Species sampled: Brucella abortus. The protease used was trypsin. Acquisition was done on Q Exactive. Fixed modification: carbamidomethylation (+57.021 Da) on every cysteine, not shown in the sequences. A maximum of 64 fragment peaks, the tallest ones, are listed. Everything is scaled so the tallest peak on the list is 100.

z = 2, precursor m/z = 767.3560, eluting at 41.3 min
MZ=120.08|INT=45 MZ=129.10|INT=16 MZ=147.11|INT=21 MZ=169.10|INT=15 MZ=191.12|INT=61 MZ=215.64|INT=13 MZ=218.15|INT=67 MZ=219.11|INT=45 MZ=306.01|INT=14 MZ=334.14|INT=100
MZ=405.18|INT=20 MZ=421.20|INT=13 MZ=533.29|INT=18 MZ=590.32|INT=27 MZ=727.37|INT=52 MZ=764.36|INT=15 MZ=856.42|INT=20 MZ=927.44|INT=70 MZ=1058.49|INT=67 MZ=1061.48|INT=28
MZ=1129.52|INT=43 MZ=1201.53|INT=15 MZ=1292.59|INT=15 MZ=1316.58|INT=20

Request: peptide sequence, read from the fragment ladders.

Converting the precursor at m/z 767.3560 (2+) to neutral mass gives 1532.697 Da.

y series, C-terminal residue first, counted from water plus a proton (19.018):
y1 147.11: +128.09 = K
y2 218.15: +71.04 = A
y? 533.29: +315.14 = possibly E + W (order not shown)
y? 590.32: +57.03 = G
y? 727.37: +137.05 = H
y? 856.42: +129.05 = E
y? 927.44: +71.02 = A
y? 1058.49: +131.05 = M
y? 1129.52: +71.03 = A
Remaining mass between the last y ion and MH+: 404.18 = an unread stretch

b ions: N-terminus first, starting mass one proton (1.007):
b2 219.11: +218.10 = possibly A + F (order not shown)
b3 334.14: +115.03 = D
b4 405.18: +71.04 = A
b? 1201.53: +796.35 = an unread stretch
Mass difference, last b ion to MH+ minus H2O: 314.16 = possibly K + W (order not shown)

b 1201.53 plus y 533.29 differs from the neutral mass plus two protons by 200.11 = possibly L/I + S, or T + V (order not shown)
b 1201.53 plus y 218.15 differs from the neutral mass plus two protons by 115.03 = D

These singly charged ions give only part of the sequence: [218.10 Da]DAAMAEHG[200.11 Da]DAK.

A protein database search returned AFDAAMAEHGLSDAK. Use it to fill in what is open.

218.10: AF, 218.106 by calculation
200.11: LS, 200.116 by calculation
Peptide mass: 1532.693 Da (calculated).

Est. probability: 0.99
Matched peaks: 120.08 is imm F, 129.10 is y1-H2O, 147.11 is y1, 191.12 is a2, 218.15 is y2, 219.11 is b2, 334.14 is b3, 405.18 is b4, 533.29 is y5, 590.32 is y6, 727.37 is y7, 856.42 is y8, 927.44 is y9, 1058.49 is y10, 1129.52 is y11, 1201.53 is b12, 1316.58 is b13